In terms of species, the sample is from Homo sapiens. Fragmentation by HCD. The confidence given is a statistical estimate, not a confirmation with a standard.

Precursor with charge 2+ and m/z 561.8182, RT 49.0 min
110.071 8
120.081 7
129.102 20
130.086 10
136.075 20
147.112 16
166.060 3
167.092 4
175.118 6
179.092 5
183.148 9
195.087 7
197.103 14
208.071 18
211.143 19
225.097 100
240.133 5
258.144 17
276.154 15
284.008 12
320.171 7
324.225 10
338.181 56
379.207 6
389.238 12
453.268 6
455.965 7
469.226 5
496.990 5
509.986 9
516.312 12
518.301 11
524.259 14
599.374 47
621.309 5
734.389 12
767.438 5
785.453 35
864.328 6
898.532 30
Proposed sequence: SHLWPLIEK - secure, 99%
PTMs: none
Formula: C54H83N13O13
Monoisotopic mass: 1121.6233 Da
Precursor mass error: -1.3 ppm
Cleavages seen: 8 of 8
Source protein: Isoamyl acetate-hydrolyzing esterase 1 homolog (IAH1, Q2TAA2)
Protein positions: 210-218
Organism: Homo sapiens
Measured neutral mass: 1121.622 Da
Order not shown by the fragments: none
Peaks accounted for: 110.07 is immonium H, 129.10 is y1-H2O, 130.09 is y1-NH3, 147.11 is y1, 183.15 is PL-CO internal, 197.10 is a2, 211.14 is PL internal, 225.10 is b2, 258.14 is y2-H2O, 276.15 is y2, 320.17 is b3-H2O, 324.23 is PLI internal, 338.18 is b3, 389.24 is y3, 453.27 is PLIE internal, 518.30 is y8++, 524.26 is b4, 599.37 is y5, 621.31 is b5, 734.39 is b6, 767.44 is y6-H2O, 785.45 is y6, 898.53 is y7